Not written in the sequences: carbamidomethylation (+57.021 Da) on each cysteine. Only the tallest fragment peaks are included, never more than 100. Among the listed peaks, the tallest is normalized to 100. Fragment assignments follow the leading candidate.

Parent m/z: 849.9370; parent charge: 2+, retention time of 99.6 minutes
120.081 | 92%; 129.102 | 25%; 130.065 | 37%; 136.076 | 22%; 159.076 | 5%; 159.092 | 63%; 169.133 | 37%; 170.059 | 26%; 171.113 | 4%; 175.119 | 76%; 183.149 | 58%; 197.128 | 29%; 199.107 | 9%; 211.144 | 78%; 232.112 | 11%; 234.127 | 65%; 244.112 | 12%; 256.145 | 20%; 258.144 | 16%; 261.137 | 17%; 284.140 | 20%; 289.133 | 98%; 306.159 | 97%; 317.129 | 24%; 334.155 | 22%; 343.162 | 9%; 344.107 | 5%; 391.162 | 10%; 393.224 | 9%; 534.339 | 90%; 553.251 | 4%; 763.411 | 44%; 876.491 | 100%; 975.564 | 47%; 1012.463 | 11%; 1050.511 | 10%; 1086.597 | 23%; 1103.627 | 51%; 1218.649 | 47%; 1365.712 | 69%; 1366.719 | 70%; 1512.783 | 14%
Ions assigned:
175.12  y1+ +R
534.34  y4+ +FLV
763.41  y6+ +ND
876.49  y7+ +L
975.56  y8+ +V
1103.63  y9+ +Q
1218.65  y10+ +D
1365.71  y11+ +F
1512.78  y12+ +F
334.16  b2+ +WF
1050.51  b8+
1086.60  y9-NH3+
306.16  a2+
343.16  internal DQV
391.16  internal FDQ
120.08  Imm-F
159.09  Imm-W
1366.72  y11+ 13C
Plausible peptides:
#1 WFFDQVLNDFLVR: 99%
PTMs: none; Formula: C83H115N19O20; Theoretical neutral mass: 1697.8566 Da; Intensity explained: 59%; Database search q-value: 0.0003; Precursor neutral mass: 1697.859 Da

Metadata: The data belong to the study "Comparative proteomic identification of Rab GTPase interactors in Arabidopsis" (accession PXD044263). The biological source of the sample is Arabidopsis thaliana. The sample: strain: Col-0; material: roots; treatment: naphthyl acetic acid; dose: 5 µM; time: 3 days after treatment (17 days growth); medium: 0.3x Murashige and Skoog, 1% sucrose, liquid; extract: anti-GFP co-immunoprecipitation of crosslinked microsomes. Proteolysis: trypsin. Measurements were performed with Q Exactive as the instrument.